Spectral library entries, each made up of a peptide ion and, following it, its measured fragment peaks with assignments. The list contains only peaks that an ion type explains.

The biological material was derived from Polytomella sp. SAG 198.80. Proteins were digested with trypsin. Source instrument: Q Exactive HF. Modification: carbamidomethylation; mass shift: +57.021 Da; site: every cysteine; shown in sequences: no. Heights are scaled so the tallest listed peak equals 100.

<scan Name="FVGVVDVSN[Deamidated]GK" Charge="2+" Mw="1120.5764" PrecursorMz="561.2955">
<m_z>120.081 129.102 130.087 147.113 187.108 204.135 215.103 219.149 247.144 256.166 302.133 304.165 314.171 319.162 371.193 388.182 406.193 487.247 505.264 602.282 620.289 719.355 875.447</m_z>
<rel>26 9 2 3 1 10 2 37 12 4 2 15 3 16 13 8 33 3 23 6 27 56 100</rel>
<label>"F immonium" "y1-H2O+" "y1-NH3+" "y1+" "y2-NH3+" "y2+" "internal VD" "a2+" "b2+" "internal VGV" "y3-NH3+" "b3+" "internal VVD" "y3+" "internal GVVD" "y4-H2O+" "y4+" "y5-H2O+" "y5+" "y6-H2O+" "y6+" "y7+" "y9+"</label>
</scan>
Confidence in the match: firm